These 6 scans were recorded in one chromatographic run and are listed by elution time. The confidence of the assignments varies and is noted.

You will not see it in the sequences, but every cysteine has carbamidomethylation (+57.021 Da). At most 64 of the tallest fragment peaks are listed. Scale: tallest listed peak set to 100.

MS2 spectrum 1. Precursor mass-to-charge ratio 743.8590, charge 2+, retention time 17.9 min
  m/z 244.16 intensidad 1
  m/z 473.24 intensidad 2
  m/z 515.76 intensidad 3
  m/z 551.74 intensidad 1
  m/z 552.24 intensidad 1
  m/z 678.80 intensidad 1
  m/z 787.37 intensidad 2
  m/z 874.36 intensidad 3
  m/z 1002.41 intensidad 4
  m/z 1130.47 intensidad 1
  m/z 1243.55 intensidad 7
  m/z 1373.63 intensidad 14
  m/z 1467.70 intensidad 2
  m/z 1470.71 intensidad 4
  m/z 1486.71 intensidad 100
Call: LPMDSRPCTGQPK
Estimated confidence: good
What each peak is: 1486.71 -> prec; 1373.63 -> y12; 1243.55 -> b11; 515.76 -> y9 2+; 787.37 -> y7; 678.80 -> y12-NH3 2+; 244.16 -> y2

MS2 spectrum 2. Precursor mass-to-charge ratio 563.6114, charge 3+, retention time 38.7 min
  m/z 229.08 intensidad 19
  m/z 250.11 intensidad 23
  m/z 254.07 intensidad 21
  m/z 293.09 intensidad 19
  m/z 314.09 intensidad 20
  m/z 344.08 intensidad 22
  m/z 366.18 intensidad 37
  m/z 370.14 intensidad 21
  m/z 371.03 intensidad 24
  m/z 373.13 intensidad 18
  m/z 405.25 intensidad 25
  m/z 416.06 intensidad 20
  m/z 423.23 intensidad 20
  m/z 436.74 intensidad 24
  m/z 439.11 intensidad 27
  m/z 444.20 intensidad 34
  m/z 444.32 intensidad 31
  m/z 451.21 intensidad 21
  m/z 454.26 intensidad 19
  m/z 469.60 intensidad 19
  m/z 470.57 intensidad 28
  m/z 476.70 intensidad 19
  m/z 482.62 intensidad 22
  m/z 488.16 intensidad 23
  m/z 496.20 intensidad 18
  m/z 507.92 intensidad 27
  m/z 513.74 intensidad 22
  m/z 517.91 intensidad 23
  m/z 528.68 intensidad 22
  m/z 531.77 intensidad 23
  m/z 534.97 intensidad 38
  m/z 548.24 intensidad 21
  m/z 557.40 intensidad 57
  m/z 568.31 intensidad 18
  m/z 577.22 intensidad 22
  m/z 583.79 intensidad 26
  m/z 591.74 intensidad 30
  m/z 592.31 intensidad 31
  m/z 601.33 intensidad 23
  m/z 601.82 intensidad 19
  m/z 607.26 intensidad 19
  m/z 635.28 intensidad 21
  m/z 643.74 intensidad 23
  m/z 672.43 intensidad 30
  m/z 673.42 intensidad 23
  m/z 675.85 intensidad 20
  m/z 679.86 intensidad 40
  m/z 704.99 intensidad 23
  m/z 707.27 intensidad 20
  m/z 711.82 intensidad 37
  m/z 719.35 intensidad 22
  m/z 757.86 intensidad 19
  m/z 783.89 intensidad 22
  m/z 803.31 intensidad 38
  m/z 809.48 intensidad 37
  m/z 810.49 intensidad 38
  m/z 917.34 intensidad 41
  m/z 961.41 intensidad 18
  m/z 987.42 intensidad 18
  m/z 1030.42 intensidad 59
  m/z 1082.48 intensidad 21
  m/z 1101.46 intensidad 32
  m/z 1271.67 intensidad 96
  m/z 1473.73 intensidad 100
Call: NTDSANYNHDIALIK
Estimated confidence: firm
What each peak is: 1473.73 -> y13; 1271.67 -> y11; 557.40 -> y5; 679.86 -> y12 2+; 810.49 -> y7 isotope; 809.48 -> y7; 366.18 -> internal-HDI; 444.32 -> y4; 592.31 -> y10-NH3 2+; 672.43 -> y6; 405.25 -> y7 2+

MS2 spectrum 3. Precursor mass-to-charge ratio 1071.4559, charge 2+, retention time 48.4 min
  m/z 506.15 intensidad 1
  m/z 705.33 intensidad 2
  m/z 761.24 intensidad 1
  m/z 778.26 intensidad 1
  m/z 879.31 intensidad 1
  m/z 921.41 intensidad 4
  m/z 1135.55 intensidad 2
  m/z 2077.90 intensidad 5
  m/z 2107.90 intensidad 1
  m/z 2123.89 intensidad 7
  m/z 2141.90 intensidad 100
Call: M[Oxidation]GDDANSATQTLSECEAGLR
Estimated confidence: good
What each peak is: 2141.90 -> prec; 921.41 -> y8; 705.33 -> y6; 1135.55 -> y10; 761.24 -> b8-NH3; 879.31 -> b9; 778.26 -> b8; 506.15 -> b5

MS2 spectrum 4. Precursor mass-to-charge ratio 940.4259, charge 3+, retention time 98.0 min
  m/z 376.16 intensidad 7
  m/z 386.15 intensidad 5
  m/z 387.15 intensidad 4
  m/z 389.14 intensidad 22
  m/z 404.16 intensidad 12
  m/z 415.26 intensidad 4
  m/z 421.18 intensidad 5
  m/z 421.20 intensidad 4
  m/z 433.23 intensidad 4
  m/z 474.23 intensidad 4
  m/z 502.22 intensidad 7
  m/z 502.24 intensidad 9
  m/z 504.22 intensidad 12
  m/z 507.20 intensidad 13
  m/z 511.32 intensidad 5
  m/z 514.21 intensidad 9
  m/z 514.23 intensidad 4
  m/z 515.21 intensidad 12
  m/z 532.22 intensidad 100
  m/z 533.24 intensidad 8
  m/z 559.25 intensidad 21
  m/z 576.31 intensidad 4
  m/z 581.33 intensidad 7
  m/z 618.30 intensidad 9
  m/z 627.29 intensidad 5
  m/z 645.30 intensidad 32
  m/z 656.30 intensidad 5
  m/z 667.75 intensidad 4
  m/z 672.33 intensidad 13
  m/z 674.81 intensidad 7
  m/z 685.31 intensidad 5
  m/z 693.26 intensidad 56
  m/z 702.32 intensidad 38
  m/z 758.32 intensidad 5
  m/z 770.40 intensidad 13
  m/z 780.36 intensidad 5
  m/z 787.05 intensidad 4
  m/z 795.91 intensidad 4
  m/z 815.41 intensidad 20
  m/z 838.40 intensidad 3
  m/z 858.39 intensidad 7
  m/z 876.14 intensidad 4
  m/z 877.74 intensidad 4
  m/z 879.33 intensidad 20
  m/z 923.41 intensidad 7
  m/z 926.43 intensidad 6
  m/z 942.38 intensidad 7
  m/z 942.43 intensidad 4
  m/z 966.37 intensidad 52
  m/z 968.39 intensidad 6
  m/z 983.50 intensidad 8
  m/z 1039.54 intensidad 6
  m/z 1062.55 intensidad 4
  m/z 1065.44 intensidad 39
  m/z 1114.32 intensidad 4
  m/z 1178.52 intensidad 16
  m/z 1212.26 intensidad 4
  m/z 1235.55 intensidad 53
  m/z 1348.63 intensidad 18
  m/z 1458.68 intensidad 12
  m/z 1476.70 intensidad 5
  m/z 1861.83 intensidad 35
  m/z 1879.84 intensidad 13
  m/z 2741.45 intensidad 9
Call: QTSRDGM[Oxidation]ASEVGLQSDCSAFSFVVPK
Estimated confidence: tentative
What each peak is: 1235.55 -> b12; 645.30 -> b6; 1348.63 -> b13; 1178.52 -> b11; 672.33 -> y12 2+; 1458.68 -> b14-H2O; 674.81 -> b13 2+; 1476.70 -> b14; 627.29 -> b6-H2O

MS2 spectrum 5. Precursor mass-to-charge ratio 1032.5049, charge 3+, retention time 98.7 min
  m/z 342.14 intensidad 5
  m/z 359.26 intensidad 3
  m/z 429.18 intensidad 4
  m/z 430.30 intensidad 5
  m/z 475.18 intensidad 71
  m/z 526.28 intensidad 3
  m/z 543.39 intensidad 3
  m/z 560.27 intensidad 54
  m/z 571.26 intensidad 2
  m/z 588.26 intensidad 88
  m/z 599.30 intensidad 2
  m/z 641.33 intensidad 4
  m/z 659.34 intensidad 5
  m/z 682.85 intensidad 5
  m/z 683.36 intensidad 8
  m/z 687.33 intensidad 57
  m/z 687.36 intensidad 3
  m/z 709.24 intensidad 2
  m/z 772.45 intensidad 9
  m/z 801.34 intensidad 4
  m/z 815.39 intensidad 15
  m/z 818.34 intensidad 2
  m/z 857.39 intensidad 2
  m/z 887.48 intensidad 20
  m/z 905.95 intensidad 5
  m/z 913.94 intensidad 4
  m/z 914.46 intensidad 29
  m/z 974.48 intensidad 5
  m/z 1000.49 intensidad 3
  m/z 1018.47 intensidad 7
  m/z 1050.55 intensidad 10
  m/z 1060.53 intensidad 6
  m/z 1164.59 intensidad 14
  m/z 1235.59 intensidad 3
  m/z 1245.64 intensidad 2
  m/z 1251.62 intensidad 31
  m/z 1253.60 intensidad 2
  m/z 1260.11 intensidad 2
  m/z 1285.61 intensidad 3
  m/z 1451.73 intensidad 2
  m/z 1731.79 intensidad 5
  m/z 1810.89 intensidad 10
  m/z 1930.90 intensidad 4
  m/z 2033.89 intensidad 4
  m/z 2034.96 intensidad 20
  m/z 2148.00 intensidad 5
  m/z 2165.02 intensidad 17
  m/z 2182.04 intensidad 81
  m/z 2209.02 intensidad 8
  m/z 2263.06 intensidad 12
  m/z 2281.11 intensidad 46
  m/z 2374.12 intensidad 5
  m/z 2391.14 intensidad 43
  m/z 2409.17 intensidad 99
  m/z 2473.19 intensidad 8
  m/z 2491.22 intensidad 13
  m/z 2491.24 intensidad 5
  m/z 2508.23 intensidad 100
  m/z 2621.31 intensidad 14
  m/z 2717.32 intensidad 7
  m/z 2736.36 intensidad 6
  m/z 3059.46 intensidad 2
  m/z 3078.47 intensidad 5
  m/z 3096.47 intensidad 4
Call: [Gln->pyro-Glu]-QTFDIVQVFSHPDFSISNYDNDIALVK
Estimated confidence: firm
What each peak is: 2508.23 -> y22; 2409.17 -> y21; 588.26 -> b5; 2182.04 -> y19; 475.18 -> b4; 687.33 -> b6; 560.27 -> a5; 2281.11 -> y20; 2391.14 -> y21-H2O; 1251.62 -> y11; 914.46 -> b8; 2034.96 -> y18; 887.48 -> y8; 2165.02 -> y19-NH3; 815.39 -> b7; 1164.59 -> y10; 2621.31 -> y23; 2491.22 -> y22-NH3; 1810.89 -> y16; 1050.55 -> y9; 772.45 -> y7; 2209.02 -> b19; 2736.36 -> y24; 430.30 -> y4; 659.34 -> a6; 905.95 -> y16 2+; 974.48 -> y17 2+; 342.14 -> b3-H2O; 1731.79 -> b15; 682.85 -> y12 2+; 913.94 -> b16-H2O 2+; 1930.90 -> y17-NH3; 543.39 -> y5; 1285.61 -> b11; 359.26 -> y3; 1451.73 -> y13; 857.39 -> b15-H2O 2+

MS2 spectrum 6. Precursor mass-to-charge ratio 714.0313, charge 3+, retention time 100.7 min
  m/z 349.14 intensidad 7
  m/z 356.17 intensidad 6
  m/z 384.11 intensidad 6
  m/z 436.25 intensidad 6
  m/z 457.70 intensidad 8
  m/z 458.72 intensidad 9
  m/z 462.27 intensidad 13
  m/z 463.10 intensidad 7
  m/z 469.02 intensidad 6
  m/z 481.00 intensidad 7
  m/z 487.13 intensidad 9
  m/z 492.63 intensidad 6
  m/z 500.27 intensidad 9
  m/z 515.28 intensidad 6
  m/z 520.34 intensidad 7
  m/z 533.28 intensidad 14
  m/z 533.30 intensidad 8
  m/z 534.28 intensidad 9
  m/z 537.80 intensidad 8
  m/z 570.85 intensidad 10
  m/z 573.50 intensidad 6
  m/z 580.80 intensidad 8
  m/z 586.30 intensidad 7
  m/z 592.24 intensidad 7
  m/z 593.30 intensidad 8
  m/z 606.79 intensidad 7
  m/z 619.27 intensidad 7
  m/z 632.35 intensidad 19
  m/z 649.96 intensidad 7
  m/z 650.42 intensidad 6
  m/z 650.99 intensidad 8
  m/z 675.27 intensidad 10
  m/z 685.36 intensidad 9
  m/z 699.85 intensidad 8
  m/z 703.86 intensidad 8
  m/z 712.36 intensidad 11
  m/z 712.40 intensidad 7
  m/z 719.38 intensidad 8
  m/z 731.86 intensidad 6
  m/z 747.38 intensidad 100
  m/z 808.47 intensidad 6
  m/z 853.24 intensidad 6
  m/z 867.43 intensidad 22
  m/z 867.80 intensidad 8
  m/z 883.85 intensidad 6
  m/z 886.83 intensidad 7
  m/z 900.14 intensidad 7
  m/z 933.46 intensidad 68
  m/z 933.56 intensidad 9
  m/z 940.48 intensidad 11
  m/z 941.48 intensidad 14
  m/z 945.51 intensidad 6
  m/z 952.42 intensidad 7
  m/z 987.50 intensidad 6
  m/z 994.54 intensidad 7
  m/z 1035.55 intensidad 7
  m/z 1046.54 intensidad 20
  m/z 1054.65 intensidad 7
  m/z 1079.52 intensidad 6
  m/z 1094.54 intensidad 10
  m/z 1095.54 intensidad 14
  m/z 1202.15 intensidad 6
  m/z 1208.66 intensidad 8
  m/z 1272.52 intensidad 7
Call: GPPPLQEFLDIWDVNMLR
Estimated confidence: good
What each peak is: 747.38 -> y6; 933.46 -> y7; 1046.54 -> y8; 632.35 -> y5; 1095.54 -> b10 isotope; 533.28 -> y4; 462.27 -> b5; 712.36 -> internal-PPLQEF; 1094.54 -> b10; 458.72 -> y7-NH3 2+; 533.30 -> internal-PPPLQ; 719.38 -> b7; 436.25 -> internal-PPLQ

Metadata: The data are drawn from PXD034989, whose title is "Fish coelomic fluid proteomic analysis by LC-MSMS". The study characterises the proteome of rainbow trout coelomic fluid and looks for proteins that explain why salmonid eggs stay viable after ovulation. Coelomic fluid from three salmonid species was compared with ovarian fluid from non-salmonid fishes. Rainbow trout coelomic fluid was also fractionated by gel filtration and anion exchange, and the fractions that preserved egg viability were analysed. The proteins were cleaved with trypsin. Measurements were performed with timsTOF Pro as the instrument.